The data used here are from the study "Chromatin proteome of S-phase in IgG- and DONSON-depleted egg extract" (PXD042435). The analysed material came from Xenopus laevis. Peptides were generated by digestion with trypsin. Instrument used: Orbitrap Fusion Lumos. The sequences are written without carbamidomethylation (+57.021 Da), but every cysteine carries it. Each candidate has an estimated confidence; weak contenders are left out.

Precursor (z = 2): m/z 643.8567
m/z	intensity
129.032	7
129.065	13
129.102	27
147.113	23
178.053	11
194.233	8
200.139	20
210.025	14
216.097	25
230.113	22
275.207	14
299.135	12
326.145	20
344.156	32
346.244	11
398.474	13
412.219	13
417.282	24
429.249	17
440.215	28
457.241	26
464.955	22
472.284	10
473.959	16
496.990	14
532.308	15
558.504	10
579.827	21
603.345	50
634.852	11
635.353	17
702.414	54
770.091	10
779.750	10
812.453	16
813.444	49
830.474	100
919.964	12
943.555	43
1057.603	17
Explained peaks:
| m/z | ion |
|---|---|
| 147.113 | y(1) |
| 275.207 | y(2) |
| 346.244 | y(3) |
| 417.282 | y(4) |
| 532.308 | y(5) |
| 603.345 | y(6) |
| 702.414 | y(7) |
| 830.474 | y(8) |
| 943.555 | y(9) |
| 472.284 | y(9)++ |
| 1057.603 | y(10) |
| 579.827 | y(11)++ |
| 129.065 | b(2) |
| 230.113 | b(3) |
| 344.156 | b(4) |
| 457.241 | b(5) |
| 129.102 | y(1)-H2O |
| 813.444 | y(8)-NH3 |
| 326.145 | b(4)-H2O |
| 440.215 | b(5)-NH3 |
| 429.249 | a(5) |
| 634.852 | precursor-H2O++ |
| 200.139 | int. AK |
| 216.097 | int. TN |
| 635.353 | precursor-H2O++ M+1 |
Potential peptides:
#1 GATNIQVADAAKK | 99%
Intensity explained: 79%
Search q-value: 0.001
From protein: LOC398743 protein (upk3a.L, Q75W53)
Taxon: Xenopus laevis
Order not shown by the fragments: G1-A2